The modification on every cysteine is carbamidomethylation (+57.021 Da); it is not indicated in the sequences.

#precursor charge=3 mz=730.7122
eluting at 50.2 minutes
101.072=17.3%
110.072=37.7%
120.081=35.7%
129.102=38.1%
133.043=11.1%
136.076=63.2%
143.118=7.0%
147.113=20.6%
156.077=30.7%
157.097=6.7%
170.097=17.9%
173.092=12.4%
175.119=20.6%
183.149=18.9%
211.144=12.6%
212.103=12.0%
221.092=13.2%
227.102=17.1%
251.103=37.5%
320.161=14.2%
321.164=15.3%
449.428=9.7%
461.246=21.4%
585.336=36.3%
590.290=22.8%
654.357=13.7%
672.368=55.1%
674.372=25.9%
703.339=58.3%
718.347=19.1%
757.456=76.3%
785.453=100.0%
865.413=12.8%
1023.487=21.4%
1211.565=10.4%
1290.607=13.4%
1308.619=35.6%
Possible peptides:
1. RLLSDSLPPSTGTFQEAQSR (high)
Formula: C93H152N28O33 | Calculated monoisotopic mass: 2189.1077 Da | Error: +3.2 ppm | Intensity explained: 61% | Backbone bonds with an ion: 11 of 19 | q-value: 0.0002 | From protein: Talin 1 (TLN1, A0A9L0T6A2) | Residues: 1222-1241 | Species: Equus caballus | Measured neutral mass: 2189.115 Da
Identified fragments:
101.072=17.3% "Q immonium"
110.072=37.7% "?"
120.081=35.7% "F immonium"
129.102=38.1% "?"
133.043=11.1% "?"
136.076=63.2% "?"
143.118=7.0% "?"
147.113=20.6% "?"
156.077=30.7% "?"
157.097=6.7% "?"
170.097=17.9% "?"
173.092=12.4% "?"
175.119=20.6% "y1"
183.149=18.9% "internal LP-CO"
211.144=12.6% "internal LP"
212.103=12.0% "?"
221.092=13.2% "?"
227.102=17.1% "?"
251.103=37.5% "?"
320.161=14.2% "?"
321.164=15.3% "?"
449.428=9.7% "?"
461.246=21.4% "y4"
585.336=36.3% "b5"
590.290=22.8% "y5"
654.357=13.7% "b6-H2O"
672.368=55.1% "b6"
674.372=25.9% "?"
703.339=58.3% "y13²⁺"
718.347=19.1% "y6"
757.456=76.3% "a7"
785.453=100.0% "b7"
865.413=12.8% "y7"
1023.487=21.4% "y9"
1211.565=10.4% "y11"
1290.607=13.4% "y12-H2O"
1308.619=35.6% "y12"

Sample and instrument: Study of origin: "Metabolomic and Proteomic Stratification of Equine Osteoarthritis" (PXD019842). The sample was sourced from Equus caballus. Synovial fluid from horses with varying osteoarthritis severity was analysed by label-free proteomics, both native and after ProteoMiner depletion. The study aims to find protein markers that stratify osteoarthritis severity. Conditions of this sample: material: synovial fluid; extract: ProteoMiner depleted. Proteins were proteolysed with trypsin. Spectra from Q Exactive.